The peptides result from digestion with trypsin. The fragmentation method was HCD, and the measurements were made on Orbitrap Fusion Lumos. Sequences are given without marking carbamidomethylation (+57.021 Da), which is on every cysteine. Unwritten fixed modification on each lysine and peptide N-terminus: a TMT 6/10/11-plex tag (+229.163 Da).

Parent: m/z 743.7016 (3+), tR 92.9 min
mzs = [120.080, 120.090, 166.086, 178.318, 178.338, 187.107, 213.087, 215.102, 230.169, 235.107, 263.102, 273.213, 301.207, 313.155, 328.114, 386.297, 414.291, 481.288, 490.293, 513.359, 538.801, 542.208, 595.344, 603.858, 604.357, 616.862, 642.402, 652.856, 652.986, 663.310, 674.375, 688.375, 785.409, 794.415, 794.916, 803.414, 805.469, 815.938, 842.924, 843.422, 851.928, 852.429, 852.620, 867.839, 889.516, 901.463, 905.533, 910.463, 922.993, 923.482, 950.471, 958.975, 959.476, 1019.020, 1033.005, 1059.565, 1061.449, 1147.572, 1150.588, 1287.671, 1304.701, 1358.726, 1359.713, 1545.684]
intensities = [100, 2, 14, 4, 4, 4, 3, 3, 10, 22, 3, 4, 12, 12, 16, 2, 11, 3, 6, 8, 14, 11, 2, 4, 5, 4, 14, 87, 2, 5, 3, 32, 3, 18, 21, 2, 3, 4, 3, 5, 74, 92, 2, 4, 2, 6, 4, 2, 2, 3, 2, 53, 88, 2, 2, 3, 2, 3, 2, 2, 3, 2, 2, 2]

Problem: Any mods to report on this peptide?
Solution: No, none.

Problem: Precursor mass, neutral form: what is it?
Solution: It comes to 2228.083 Da, via (m/z − 1.00728) × 3.

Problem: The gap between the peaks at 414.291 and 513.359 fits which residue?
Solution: Observed 99.068, residue mass 99.068, matched to valine (V).

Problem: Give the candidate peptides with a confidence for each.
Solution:
1) AIVEYRDLDAPDDVDFF (prob. 99%)

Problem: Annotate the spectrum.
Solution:
- immonium F, 120.080
- y1, 166.086
- internal DV-28, 187.107
- internal PD, 213.087
- internal DV, 215.102
- whole tag, 230.169
- internal DF-28, 235.107
- internal DF, 263.102
- a1, 273.213
- b1, 301.207
- y2, 313.155
- internal PDD, 328.114
- a2, 386.297
- b2, 414.291
- b6(2+), 481.288
- b3, 513.359
- b7(2+), 538.801
- internal PDDVD, 542.208
- b8(2+), 595.344
- b4, 642.402
- b9(2+), 652.856
- b10(2+), 688.375
- b12-18(2+), 785.409
- b12(2+), 794.415
- b12(2+)+i, 794.916
- b5, 805.469
- b13-18(2+), 842.924
- b13-17(2+), 843.422
- b13(2+), 851.928
- b13(2+)+i, 852.429
- b14(2+), 901.463
- b15(2+), 958.975
- b15(2+)+i, 959.476
- b7-17, 1059.565
- b9-17, 1287.671
- b9, 1304.701
- b10-17, 1358.726

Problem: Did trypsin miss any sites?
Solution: No cut occurred after R6, so the count is 1.

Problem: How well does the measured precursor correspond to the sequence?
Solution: Theory gives m/z 743.7019; the error is then -0.5 ppm.

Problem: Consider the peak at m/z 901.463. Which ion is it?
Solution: m/z 901.463 is assigned as b14(2+), that is, the first 14 residues (AIVEYRDLDAPDDV), charge 2+.

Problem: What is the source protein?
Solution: Serrate RNA effector molecule homolog (SRRT, Q9BXP5), residues 860 to 876.